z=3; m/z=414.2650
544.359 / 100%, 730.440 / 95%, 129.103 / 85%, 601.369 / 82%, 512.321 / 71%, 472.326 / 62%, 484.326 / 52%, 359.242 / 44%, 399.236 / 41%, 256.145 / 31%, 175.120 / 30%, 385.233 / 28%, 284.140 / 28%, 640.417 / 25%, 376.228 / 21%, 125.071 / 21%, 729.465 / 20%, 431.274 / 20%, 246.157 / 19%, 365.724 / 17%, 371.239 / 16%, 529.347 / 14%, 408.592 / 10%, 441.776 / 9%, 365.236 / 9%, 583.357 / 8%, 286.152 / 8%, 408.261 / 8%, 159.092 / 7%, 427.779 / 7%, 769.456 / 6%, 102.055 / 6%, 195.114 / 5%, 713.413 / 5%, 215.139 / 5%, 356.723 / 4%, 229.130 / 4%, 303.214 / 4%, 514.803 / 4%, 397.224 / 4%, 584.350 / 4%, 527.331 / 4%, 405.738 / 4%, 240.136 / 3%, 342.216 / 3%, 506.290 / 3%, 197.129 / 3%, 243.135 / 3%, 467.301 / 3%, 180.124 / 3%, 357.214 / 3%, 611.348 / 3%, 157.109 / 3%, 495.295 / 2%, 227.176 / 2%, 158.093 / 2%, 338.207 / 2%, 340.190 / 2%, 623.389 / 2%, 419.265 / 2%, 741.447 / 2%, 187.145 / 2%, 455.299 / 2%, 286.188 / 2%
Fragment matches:
ion	m/z
E immonium	102.06
y(1)-18	157.11
y(1)-17	158.09
y(1)	175.12
y(3)^2+	180.12
y(2)-17	229.13
y(2)	246.16
y(3)-17	342.22
y(3)	359.24
b(7)-18^2+	376.23
b(7)^2+	385.23
prec-18^3+	408.26
prec-17^3+	408.59
b(8)^2+	441.78
y(4)-17	455.30
y(4)	472.33
b(5)	527.33
y(5)-18	583.36
y(5)	601.37
b(6)-17	623.39
b(6)	640.42
b(7)	769.46
Likeliest peptide: RLASVLELLAR
Certainty: likely

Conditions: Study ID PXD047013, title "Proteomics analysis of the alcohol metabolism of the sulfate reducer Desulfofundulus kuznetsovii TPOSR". Sample from Desulfofundulus sp. TPOSR. The peptides result from digestion with trypsin. These are HCD spectra acquired on Orbitrap Exploris 480.